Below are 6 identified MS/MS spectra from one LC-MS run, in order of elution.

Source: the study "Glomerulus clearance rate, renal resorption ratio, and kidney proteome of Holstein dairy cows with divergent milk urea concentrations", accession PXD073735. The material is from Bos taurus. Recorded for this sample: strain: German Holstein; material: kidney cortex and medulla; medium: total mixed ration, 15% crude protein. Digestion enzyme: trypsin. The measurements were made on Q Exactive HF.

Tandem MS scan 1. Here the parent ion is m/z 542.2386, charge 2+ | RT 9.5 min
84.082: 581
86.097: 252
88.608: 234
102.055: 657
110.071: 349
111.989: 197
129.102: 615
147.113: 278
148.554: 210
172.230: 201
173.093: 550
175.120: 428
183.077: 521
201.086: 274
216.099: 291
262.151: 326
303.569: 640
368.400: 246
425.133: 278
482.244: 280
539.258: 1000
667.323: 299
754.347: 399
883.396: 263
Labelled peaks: 175.12 -> y1+, 262.15 -> y2+, 482.24 -> y4+, 539.26 -> y5+, 667.32 -> y6+, 754.35 -> y7+, 883.40 -> y8+, 201.09 -> b2+, 183.08 -> b2-H2O+, 102.06 -> a1+, 173.09 -> a2+, 216.10 -> SQ internal
Top hit: EAESQGGYSR
How sure: high, 99%
Modifications: none | Monoisotopic mass: 1082.4629 Da | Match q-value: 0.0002 | Protein's organism: Bos taurus | Residues whose order the peaks leave open: E1-A2, G7-Y8

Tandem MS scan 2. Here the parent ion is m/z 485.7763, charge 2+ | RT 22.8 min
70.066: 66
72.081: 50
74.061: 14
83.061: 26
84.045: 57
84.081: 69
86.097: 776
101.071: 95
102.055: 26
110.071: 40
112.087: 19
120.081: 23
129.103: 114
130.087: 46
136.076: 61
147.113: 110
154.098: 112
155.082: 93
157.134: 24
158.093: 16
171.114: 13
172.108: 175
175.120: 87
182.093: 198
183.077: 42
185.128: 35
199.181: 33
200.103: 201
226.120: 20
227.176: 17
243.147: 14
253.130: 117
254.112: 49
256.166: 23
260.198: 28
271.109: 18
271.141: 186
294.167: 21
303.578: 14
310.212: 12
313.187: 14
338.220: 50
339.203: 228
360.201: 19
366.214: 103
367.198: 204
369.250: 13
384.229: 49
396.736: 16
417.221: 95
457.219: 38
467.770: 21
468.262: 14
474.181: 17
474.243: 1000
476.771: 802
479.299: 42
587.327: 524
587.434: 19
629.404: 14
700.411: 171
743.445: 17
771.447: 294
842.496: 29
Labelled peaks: 175.12 -> y1+, 360.20 -> y3+, 417.22 -> y4+, 474.24 -> y5+, 587.33 -> y6+, 294.17 -> y6++, 700.41 -> y7+, 771.45 -> y8+, 200.10 -> b2+, 271.14 -> b3+, 384.23 -> b4+, 158.09 -> y1-NH3+, 457.22 -> y5-NH3+, 182.09 -> b2-H2O+, 183.08 -> b2-NH3+, 253.13 -> b3-H2O+, 254.11 -> b3-NH3+, 366.21 -> b4-H2O+, 367.20 -> b4-NH3+, 479.30 -> b5-H2O+, 101.07 -> a1+, 172.11 -> a2+, 243.15 -> a3+, 476.77 -> prec-H2O++, 157.13 -> AL-CO internal, 171.11 -> LG internal, 185.13 -> AL internal, 199.18 -> LL-CO internal, 227.18 -> LL internal, 256.17 -> AAL internal, 369.25 -> AALL internal, 84.05 -> Imm-Q-NH3, 86.10 -> Imm-L/I, 112.09 -> Imm-R-NH3
Top hit: QAALLGGGQR
How sure: high, 99%
Modifications: none | Monoisotopic mass: 969.5356 Da | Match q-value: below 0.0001 | Protein's organism: Bos taurus | Residues whose order the peaks leave open: Q1-A2, G8-Q9

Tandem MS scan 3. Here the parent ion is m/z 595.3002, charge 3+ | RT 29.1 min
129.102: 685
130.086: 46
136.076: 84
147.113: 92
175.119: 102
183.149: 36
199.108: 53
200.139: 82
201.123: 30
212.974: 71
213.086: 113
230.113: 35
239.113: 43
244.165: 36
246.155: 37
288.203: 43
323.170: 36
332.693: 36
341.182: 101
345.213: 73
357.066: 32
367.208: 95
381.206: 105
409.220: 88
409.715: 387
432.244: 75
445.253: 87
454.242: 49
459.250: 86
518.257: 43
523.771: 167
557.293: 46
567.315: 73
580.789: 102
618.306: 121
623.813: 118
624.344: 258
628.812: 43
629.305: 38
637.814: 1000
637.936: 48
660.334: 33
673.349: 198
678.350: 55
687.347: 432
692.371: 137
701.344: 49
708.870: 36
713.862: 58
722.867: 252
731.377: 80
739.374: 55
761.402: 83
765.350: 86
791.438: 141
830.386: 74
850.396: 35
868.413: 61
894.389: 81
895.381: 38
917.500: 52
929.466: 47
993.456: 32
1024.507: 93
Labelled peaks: 147.11 -> y1+, 345.21 -> y3+, 432.24 -> y4+, 618.31 -> y6+, 765.35 -> y7+, 894.39 -> y8+, 993.46 -> y9+, 409.22 -> b4+, 692.37 -> b7+, 791.44 -> b8+, 129.10 -> y1-H2O+, 130.09 -> y1-NH3+, 701.34 -> y7-CH4SO+, 830.39 -> y8-CH4SO+
Top hit: AVHTPSVVVEM[Oxidation]GESPTK
How sure: fairly high, 90%
Modifications: oxidation on M11 | Monoisotopic mass: 1782.8822 Da | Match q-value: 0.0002 | Protein's organism: Bos taurus | Residues whose order the peaks leave open: A1-T4, P5-V7, G12-E13, P15-T16

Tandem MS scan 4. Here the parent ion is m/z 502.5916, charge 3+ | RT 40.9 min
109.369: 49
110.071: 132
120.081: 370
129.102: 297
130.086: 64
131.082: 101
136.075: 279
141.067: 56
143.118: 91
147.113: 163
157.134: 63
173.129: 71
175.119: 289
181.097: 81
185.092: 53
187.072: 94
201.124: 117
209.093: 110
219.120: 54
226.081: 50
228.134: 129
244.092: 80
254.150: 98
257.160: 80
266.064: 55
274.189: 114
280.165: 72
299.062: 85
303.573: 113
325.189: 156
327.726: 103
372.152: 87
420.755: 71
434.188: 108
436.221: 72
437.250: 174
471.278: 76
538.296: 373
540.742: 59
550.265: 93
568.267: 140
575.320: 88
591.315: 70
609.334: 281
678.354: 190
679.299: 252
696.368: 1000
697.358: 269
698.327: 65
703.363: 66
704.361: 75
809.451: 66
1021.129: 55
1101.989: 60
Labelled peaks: 175.12 -> y1+, 274.19 -> y2+, 437.25 -> y3+, 538.30 -> y4+, 609.33 -> y5+, 696.37 -> y6+, 809.45 -> y7+, 568.27 -> b5+, 257.16 -> y2-NH3+, 678.35 -> y6-H2O+, 209.09 -> b2-H2O+, 436.22 -> b4-H2O+, 550.27 -> b5-H2O+, 679.30 -> b6-H2O+, 173.13 -> IS-CO internal, 201.12 -> IS internal, 226.08 -> NE-H2O internal, 228.13 -> VQ internal, 244.09 -> NE internal, 325.19 -> PVQ internal, 372.15 -> QNE internal, 136.08 -> Imm-Y
Top hit: EPVQNEISATYVR
How sure: high, 99%
Modifications: none | Monoisotopic mass: 1504.7522 Da | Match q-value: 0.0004 | Residues whose order the peaks leave open: E1-N5

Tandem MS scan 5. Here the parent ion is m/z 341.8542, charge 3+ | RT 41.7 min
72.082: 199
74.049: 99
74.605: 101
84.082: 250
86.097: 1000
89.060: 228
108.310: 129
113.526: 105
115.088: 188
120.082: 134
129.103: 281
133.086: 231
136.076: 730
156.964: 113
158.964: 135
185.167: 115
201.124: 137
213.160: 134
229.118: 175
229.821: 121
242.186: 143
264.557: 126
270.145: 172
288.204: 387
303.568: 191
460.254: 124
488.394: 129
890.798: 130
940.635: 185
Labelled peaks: 288.20 -> y2+, 460.25 -> y4+, 201.12 -> b2+, 270.15 -> b3-H2O+, 229.12 -> DL internal, 86.10 -> Imm-L/I, 136.08 -> Imm-Y
Top hit: ISSLYGDLR
How sure: fairly high, 90%
Modifications: none | Monoisotopic mass: 1022.5397 Da | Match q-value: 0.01 | Protein's organism: Bos taurus | Residues whose order the peaks leave open: I1-S2, S3-Y5, G6-D7, L8-R9

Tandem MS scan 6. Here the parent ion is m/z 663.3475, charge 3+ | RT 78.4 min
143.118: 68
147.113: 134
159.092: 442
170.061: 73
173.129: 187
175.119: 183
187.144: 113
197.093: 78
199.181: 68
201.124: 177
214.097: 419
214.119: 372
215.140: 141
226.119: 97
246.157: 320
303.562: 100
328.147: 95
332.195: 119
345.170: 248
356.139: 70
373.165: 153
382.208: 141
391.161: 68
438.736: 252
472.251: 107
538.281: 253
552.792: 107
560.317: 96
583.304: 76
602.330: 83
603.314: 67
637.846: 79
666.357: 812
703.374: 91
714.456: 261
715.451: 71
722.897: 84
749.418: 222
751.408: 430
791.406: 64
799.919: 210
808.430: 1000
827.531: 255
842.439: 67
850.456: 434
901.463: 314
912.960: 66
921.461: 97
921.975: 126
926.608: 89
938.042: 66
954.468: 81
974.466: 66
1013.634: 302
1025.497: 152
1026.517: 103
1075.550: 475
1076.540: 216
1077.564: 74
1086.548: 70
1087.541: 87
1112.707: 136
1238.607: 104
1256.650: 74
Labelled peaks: 175.12 -> y1+, 246.16 -> y2+, 472.25 -> y4+, 438.74 -> y7++, 552.79 -> y9++, 602.33 -> y10++, 637.85 -> y11++, 666.36 -> y12++, 722.90 -> y13++, 751.41 -> y14++, 808.43 -> y15++, 901.46 -> y16++, 373.17 -> b2+, 974.47 -> y8-NH3+, 1087.54 -> y9-NH3+, 799.92 -> y15-NH3++, 345.17 -> a2+, 159.09 -> Imm-W
Top hit: WWNGIGAVLDFTRPEAR
How sure: fairly high, 90%
Modifications: none | Monoisotopic mass: 1987.0064 Da | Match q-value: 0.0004 | Protein's organism: Bos taurus | Residues whose order the peaks leave open: L9-D10, F11-R13, P14-E15
Probably mixed in: VNVSVLGVLLGQK (2+), giving 147.11 -> y1+, 214.12 -> b2+, 332.20 -> y3+, 827.53 -> y8+, 926.61 -> y9+, 1013.63 -> y10+, 1112.71 -> y11+